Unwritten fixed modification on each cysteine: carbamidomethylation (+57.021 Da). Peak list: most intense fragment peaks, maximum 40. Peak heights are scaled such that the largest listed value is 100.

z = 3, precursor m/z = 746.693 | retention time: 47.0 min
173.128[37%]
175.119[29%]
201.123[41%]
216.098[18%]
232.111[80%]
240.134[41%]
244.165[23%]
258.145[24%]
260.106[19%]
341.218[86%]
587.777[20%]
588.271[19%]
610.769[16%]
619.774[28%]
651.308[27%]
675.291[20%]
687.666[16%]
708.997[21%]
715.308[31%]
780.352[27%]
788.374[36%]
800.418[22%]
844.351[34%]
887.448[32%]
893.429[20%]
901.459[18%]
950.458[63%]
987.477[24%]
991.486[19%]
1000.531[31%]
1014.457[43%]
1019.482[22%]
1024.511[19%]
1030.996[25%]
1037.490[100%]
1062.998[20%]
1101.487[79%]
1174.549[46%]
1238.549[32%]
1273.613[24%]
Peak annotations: 173.128 is a2, 175.119 is y1, 201.123 is b2, 216.098 is int(SGA), 240.134 is b3-H2O, 258.145 is b3, 587.777 is y10-CH4SO++, 610.769 is y10-H2O++, 619.774 is y10++, 651.308 is y5-CH4SO, 708.997 is y19+++, 715.308 is y5, 780.352 is y6-CH4SO, 788.374 is b8, 844.351 is y6, 901.459 is b9, 950.458 is y8-CH4SO, 987.477 is y18-CH4SO++, 1000.531 is b10, 1014.457 is y8, 1019.482 is y18++, 1030.996 is y19-CH4SO++, 1037.490 is y9-CH4SO, 1062.998 is y19++, 1101.487 is y9, 1174.549 is y10-CH4SO, 1238.549 is y10, 1273.613 is y11-CH4SO
Likeliest peptide: ISGASEKDIVHSGLEYTM[+15.9949]ER - very high
Modifications: oxidation on M18
Elemental formula: C94H152N26O35S
Calculated monoisotopic mass: 2237.0634 Da
Share of listed intensity explained: 72%
Bond coverage: 11 of 19
Species: Dreissena polymorpha
Observed mass: 2237.057 Da

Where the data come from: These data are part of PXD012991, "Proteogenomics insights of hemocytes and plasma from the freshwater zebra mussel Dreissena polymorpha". The origin of the sample is Dreissena polymorpha. Digestion protease: trypsin. The instrument was Q Exactive.